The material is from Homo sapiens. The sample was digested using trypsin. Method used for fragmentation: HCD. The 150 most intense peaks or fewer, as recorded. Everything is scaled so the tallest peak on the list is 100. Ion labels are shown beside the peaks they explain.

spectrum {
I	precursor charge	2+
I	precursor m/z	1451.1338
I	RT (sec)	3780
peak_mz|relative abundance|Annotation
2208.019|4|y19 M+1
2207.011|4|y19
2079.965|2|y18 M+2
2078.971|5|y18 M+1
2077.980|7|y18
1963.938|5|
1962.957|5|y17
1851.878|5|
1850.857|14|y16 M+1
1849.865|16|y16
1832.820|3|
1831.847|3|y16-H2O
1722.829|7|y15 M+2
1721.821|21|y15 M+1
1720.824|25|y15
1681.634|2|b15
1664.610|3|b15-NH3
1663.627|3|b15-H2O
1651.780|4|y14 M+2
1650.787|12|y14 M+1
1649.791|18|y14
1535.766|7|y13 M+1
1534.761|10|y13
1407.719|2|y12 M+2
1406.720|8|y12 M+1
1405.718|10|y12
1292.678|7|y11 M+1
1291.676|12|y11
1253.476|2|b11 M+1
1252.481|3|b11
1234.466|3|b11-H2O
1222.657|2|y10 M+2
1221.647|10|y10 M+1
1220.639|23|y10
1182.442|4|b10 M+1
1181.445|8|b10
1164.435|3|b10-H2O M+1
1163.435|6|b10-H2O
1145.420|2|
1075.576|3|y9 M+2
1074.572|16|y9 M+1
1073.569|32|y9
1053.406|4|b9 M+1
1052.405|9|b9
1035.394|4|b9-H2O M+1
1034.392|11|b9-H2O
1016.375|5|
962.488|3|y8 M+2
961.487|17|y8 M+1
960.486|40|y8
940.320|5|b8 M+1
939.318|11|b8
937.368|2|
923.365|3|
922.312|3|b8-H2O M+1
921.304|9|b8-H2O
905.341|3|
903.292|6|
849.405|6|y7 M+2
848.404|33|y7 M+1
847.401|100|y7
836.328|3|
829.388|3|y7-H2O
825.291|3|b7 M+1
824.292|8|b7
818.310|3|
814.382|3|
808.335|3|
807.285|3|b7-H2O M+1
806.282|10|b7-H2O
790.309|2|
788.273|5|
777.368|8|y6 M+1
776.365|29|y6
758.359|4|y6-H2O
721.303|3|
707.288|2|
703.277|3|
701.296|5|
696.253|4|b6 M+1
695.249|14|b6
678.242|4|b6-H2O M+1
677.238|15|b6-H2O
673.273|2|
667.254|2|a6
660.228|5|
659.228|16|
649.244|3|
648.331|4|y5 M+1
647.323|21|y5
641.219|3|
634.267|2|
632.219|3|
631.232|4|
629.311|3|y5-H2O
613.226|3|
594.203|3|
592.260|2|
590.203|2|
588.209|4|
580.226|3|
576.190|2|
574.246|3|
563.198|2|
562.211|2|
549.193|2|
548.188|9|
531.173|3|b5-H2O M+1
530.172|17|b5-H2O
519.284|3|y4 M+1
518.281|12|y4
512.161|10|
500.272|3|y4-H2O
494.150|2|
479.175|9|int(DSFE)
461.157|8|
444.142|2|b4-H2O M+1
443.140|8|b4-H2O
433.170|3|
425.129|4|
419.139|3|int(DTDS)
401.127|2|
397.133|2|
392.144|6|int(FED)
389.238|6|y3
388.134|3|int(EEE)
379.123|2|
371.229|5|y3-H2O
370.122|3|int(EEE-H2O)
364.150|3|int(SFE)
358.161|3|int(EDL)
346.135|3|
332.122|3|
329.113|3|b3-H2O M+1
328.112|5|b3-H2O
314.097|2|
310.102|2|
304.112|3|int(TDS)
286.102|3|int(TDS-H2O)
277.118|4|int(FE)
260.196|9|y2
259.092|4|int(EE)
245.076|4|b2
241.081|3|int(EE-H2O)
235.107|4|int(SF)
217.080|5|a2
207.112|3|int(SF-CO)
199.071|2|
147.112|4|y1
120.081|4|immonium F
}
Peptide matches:
1. EDTDSFEDLEADENAFLIAEEEELK (0.99)
Mods: none
Formula: C124H185N27O53
Mass error: -2.8 ppm
Intensity explained: 82%
Backbone bonds with an ion: 20 of 24
Protein: FERM domain-containing protein 3 (FRMD3, A2A2Y4)
Organism: Homo sapiens
Measured neutral mass: 2900.253 Da
Residues whose order the peaks leave open: E1-D2, T3-F6